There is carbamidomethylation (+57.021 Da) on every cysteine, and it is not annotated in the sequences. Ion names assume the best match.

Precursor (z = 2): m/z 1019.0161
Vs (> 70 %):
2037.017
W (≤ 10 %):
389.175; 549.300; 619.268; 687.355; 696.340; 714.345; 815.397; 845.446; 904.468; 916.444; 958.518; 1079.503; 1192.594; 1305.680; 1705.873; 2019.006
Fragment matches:
549.300  y5
619.268  b5
714.345  b6-18
815.397  y7
845.446  b7
916.444  y8
958.518  b8
1079.503  y9
1192.594  y10
1305.680  y11
1705.873  y14
2037.017  p
Proposed peptide: ETTWTIILYTEHSSVTR (prob. 0.99)
Theoretical neutral mass: 2036.0215 Da; Precursor error: -1.9 ppm; Explained intensity: 91%; Bond coverage: 8 of 16; From protein: Complement component 6, duplicate 2 (LOC116034818, A0A8D0DE00); Measured neutral mass: 2036.018 Da; Order not fixed by the main ion series: E1-T3, W4-T5, E11-H12, S13-R17

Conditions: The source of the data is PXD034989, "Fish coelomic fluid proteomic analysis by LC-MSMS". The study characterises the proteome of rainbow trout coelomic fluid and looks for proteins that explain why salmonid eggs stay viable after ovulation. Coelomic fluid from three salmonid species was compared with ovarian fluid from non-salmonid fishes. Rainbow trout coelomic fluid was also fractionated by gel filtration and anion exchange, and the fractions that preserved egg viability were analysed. Digestion enzyme: trypsin. The measurements were made on timsTOF Pro.